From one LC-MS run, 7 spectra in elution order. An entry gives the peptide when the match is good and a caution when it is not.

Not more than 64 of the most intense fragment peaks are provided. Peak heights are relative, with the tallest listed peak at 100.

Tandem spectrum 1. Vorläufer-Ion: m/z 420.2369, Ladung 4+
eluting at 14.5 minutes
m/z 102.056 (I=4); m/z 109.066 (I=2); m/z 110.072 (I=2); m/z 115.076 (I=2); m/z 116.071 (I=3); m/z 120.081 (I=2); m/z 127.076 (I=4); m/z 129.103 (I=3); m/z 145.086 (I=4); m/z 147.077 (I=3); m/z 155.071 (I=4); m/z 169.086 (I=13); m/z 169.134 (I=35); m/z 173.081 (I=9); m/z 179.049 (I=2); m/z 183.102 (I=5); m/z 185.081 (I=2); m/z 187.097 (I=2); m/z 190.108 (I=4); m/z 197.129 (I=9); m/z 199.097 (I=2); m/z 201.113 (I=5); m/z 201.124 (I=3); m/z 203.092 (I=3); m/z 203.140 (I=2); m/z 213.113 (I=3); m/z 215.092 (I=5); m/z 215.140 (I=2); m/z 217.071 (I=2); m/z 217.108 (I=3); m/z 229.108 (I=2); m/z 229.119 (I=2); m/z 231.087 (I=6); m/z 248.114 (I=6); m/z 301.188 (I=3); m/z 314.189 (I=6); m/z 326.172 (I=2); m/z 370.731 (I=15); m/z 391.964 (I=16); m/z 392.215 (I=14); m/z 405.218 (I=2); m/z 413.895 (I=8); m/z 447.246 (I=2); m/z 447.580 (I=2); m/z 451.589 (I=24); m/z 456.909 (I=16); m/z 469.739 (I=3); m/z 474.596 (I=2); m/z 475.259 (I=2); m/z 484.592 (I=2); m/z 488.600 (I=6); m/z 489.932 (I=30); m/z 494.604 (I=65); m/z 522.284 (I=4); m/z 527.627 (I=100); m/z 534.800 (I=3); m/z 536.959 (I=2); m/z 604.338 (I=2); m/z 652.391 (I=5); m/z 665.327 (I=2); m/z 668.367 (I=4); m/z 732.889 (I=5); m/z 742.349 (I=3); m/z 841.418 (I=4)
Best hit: PVEQRAQEAPRRQL
Conf.: probable
Explained intensity: 55% | Backbone bonds with an ion: 6 of 13 | Taxon: Mus musculus | Stretches of unproven order: Q4-R5, A6-Q7, A9-L14
Fragment ions:
* 102.056 = imm. E
* 169.134 = a2
* 197.129 = b2
* 201.124 = internal VE-CO
* 229.119 = internal VE
* 326.172 = b3
* 370.731 = y6++
* 405.218 = b7++
* 451.589 = y11+++
* 469.739 = b8++
* 494.604 = y12+++
* 527.627 = y13+++
* 534.800 = y9++
* 604.338 = y10-NH3++
* 652.391 = y5-NH3
* 668.367 = y11-NH3++
* 732.889 = y12-NH3++

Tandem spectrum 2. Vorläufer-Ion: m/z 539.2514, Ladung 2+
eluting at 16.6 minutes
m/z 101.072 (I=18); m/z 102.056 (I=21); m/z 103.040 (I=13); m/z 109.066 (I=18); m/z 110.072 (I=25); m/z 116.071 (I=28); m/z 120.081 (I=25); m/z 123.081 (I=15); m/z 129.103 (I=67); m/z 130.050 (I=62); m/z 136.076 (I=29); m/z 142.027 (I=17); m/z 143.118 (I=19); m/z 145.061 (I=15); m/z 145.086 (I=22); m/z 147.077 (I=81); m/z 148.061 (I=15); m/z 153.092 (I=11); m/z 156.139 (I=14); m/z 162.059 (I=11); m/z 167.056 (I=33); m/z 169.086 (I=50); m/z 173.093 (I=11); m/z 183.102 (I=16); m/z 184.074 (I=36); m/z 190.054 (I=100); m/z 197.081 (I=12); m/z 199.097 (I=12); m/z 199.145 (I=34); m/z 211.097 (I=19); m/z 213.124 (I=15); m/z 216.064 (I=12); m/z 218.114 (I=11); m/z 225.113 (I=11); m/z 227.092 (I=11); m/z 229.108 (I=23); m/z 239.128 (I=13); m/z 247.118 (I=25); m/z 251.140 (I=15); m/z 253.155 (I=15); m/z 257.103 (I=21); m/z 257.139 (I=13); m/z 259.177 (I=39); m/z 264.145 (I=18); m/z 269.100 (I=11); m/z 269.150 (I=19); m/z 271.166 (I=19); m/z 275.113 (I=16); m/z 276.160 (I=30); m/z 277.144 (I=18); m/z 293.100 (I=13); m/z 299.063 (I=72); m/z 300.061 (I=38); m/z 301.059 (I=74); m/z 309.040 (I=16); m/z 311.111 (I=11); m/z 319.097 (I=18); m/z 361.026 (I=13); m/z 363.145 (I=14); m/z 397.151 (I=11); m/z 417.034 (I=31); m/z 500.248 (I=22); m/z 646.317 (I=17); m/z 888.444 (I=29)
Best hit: (+42.01)-M(+15.99)EIKDQGAQ
Conf.: confident
Explained intensity: 23% | Backbone bonds with an ion: 5 of 8 | Taxon: Mus musculus | Stretches of unproven order: K4-G7
Fragment ions:
* 101.072 = imm. Q
* 102.056 = imm. E
* 130.050 = y1-NH3
* 147.077 = y1
* 162.059 = a1
* 190.054 = b1
* 218.114 = y2
* 319.097 = b2
* 646.317 = y6
* 888.444 = y8

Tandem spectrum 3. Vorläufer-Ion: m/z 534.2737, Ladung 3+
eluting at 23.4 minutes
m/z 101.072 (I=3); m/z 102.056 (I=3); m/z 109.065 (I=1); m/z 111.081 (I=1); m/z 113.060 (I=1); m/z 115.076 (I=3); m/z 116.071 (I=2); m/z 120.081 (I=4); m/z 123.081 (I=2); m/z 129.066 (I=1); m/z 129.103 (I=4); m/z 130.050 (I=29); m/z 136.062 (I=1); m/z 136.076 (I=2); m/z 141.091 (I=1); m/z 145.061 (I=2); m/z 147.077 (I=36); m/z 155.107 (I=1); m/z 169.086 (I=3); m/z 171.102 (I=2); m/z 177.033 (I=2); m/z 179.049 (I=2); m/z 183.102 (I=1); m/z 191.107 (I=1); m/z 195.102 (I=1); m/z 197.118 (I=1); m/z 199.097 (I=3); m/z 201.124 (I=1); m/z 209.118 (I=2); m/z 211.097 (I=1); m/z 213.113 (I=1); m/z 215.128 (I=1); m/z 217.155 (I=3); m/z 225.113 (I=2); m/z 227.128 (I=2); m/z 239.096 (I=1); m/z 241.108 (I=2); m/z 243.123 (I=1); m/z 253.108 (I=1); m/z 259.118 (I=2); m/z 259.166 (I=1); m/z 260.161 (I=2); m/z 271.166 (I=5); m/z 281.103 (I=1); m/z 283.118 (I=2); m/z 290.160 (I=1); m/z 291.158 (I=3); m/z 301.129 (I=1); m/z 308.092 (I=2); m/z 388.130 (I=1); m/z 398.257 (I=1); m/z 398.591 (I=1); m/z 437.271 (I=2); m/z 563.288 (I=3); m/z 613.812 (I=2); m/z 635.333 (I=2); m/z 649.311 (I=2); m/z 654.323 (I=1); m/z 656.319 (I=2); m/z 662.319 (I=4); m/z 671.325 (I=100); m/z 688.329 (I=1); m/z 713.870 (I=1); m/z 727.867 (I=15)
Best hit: SPRTPDRVSETDIQ
Conf.: probable
Explained intensity: 68% | Backbone bonds with an ion: 6 of 13 | Taxon: Mus musculus | Stretches of unproven order: S1-R3, T4-D6, R7-E10
Fragment ions:
* 101.072 = imm. Q
* 102.056 = imm. E
* 129.066 = y1-H2O
* 130.050 = y1-NH3
* 147.077 = y1
* 171.102 = b3++
* 213.113 = b4-NH3++
* 260.161 = y2
* 563.288 = b10++
* 613.812 = b11++
* 654.323 = b6
* 662.319 = b12-H2O++
* 671.325 = b12++
* 727.867 = b13++

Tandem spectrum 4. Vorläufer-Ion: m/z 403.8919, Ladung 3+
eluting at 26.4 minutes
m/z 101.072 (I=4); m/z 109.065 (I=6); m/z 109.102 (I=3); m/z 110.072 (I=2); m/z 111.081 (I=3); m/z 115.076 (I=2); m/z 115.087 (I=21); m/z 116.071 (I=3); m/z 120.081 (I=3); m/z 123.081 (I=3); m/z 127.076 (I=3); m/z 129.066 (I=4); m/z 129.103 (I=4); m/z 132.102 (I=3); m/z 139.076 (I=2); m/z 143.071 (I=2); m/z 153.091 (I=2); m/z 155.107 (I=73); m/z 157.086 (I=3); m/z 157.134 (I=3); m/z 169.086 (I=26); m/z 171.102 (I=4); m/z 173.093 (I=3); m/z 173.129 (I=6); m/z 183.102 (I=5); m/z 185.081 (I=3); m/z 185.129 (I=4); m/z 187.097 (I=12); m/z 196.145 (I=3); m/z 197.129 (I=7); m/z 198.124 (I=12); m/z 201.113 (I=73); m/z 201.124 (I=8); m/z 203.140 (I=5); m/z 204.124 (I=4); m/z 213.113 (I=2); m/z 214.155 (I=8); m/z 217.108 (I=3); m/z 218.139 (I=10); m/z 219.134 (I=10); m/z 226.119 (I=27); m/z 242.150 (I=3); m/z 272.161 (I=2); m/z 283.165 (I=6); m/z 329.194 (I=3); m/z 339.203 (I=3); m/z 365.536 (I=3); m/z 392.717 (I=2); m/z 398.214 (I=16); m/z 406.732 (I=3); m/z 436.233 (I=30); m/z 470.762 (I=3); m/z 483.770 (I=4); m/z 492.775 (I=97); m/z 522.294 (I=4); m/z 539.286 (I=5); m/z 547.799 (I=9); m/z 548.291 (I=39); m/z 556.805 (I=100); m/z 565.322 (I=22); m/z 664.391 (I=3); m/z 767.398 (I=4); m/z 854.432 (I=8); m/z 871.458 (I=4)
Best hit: PQISCVPRRPG
Conf.: confident
Explained intensity: 56% | Backbone bonds with an ion: 6 of 10 | Taxon: Mus musculus | Stretches of unproven order: C5-R8, P10-G11
Fragment ions:
* 101.072 = imm. Q
* 173.093 = y2
* 173.129 = internal IS-CO
* 197.129 = internal VP
* 198.124 = a2
* 201.124 = internal IS
* 214.155 = internal QI-CO
* 226.119 = b2
* 242.150 = internal QI
* 283.165 = y5-NH3++
* 329.194 = y3
* 339.203 = b3
* 392.717 = y7++
* 398.214 = precursor-NH3+++
* 436.233 = y8++
* 483.770 = y9-H2O++
* 492.775 = y9++
* 547.799 = y10-H2O++
* 548.291 = y10-NH3++
* 556.805 = y10++
* 565.322 = y5-NH3
* 664.391 = y6-NH3
* 767.398 = y7-NH3
* 854.432 = y8-NH3
* 871.458 = y8

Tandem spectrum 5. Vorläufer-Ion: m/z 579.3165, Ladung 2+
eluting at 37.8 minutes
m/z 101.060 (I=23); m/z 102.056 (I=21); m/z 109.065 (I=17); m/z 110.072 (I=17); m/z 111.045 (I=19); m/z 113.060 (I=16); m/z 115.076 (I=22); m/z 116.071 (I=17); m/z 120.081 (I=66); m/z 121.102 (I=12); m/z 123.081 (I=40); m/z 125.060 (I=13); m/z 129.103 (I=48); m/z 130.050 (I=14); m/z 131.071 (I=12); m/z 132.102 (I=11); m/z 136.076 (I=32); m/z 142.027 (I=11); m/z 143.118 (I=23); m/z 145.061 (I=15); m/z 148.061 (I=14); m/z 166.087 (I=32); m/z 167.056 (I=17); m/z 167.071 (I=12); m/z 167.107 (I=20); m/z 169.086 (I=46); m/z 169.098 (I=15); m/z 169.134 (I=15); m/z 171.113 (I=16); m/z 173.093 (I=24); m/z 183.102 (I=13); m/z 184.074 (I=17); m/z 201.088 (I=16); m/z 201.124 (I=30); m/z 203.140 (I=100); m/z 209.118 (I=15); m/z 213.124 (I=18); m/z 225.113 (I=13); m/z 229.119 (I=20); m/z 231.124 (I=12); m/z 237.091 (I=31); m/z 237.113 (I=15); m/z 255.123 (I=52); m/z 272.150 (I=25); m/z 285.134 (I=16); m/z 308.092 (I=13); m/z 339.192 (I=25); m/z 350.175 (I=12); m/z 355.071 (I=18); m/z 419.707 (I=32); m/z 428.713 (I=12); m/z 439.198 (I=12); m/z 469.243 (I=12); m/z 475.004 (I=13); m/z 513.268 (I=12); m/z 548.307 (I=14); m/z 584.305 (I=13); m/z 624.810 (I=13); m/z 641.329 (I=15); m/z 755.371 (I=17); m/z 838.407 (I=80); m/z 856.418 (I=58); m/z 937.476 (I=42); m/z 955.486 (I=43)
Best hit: APVSTGAGGGTVLA
Conf.: confident
Explained intensity: 26% | Backbone bonds with an ion: 7 of 13 | Taxon: Mus musculus | Stretches of unproven order: A1-P2, V3-G6, L13-A14
Fragment ions:
* 169.098 = b2
* 203.140 = y2
* 513.268 = b6
* 584.305 = b7
* 641.329 = b8
* 755.371 = b10
* 838.407 = b11-H2O
* 856.418 = b11
* 937.476 = b12-H2O
* 955.486 = b12

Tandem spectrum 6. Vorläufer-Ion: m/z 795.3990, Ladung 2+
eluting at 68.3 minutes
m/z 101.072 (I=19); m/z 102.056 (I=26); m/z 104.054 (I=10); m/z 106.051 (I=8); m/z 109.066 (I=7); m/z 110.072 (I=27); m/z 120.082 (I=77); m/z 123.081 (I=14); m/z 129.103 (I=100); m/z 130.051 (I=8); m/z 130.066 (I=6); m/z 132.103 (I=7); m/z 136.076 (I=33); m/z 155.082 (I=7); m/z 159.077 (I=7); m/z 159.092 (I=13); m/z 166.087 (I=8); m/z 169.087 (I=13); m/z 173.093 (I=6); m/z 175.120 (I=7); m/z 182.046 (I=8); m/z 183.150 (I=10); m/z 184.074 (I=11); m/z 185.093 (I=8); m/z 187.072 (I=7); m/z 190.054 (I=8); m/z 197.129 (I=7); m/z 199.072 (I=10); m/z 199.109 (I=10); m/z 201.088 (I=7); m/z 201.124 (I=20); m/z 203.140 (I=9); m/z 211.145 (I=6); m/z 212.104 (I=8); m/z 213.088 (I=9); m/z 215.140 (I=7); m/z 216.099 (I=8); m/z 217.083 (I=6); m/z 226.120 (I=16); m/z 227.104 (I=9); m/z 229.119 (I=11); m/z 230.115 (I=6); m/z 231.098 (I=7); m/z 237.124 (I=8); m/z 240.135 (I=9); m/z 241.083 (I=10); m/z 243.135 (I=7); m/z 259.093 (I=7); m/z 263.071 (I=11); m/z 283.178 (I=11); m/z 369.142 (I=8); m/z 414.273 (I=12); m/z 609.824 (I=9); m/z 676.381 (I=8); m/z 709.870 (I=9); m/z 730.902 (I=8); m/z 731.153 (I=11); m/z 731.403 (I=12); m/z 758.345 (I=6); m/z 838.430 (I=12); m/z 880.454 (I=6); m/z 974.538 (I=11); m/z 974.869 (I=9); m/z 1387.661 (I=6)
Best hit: EEQATGLEREIMIA
Conf.: possible
Fragment ions:
* 101.072 = imm. Q
* 102.056 = a1
* 104.054 = imm. M
* 203.140 = y2
* 231.098 = a2
* 241.083 = b2-H2O
* 259.093 = b2
* 369.142 = b3-H2O
* 974.538 = y8
* 1387.661 = b12

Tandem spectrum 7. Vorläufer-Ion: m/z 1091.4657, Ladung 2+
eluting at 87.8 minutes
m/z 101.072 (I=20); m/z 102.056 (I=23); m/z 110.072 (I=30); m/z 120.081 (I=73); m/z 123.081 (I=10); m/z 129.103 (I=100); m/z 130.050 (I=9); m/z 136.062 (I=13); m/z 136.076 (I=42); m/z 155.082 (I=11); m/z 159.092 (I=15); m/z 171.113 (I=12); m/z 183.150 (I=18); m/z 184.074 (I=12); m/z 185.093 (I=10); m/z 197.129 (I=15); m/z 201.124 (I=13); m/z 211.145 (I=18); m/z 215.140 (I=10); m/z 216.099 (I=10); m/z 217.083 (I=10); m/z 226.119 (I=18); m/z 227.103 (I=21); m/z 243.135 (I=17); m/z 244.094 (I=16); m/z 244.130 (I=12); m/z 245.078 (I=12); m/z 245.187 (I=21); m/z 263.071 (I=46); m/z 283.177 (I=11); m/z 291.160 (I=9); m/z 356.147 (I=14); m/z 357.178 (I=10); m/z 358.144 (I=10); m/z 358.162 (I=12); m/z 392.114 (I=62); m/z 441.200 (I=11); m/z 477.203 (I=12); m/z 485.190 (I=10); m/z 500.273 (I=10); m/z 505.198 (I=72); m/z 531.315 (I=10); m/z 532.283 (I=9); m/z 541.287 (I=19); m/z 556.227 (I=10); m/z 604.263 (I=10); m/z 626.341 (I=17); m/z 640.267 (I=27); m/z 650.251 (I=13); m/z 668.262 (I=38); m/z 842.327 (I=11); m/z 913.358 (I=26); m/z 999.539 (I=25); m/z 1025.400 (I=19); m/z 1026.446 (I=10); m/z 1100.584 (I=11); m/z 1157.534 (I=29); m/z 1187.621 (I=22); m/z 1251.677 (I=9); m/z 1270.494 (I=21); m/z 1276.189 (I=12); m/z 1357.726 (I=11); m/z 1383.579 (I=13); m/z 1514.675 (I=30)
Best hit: M(+15.99)DELYPMEPEEEANGGEIL
Conf.: probable
Explained intensity: 42% | Backbone bonds with an ion: 6 of 18 | Taxon: Mus musculus | Stretches of unproven order: M1-D2, P6-E8, P9-E17
Fragment ions:
* 102.056 = imm. E
* 136.076 = imm. Y
* 244.094 = internal GGE
* 245.187 = y2
* 263.071 = b2
* 356.147 = internal EPE
* 357.178 = internal GGEI
* 358.144 = internal PME
* 358.162 = internal DEL
* 392.114 = b3
* 441.200 = b4-CH4SO
* 477.203 = a4
* 485.190 = internal EPEE
* 505.198 = b4
* 556.227 = internal PEEEA
* 604.263 = b5-CH4SO
* 640.267 = a5
* 650.251 = b5-H2O
* 668.262 = b5
* 1025.400 = b8
* 1157.534 = y11
* 1514.675 = y14

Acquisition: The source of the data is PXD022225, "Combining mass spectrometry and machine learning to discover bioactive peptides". The sample originates from Mus musculus. Conditions of this sample: material: brain; strain: C57BL/KS; genotype: Lepr db/+; health: lean control; time: age 15 weeks. The analysis was done without digesting the sample with a protease. Fragmentation type: HCD.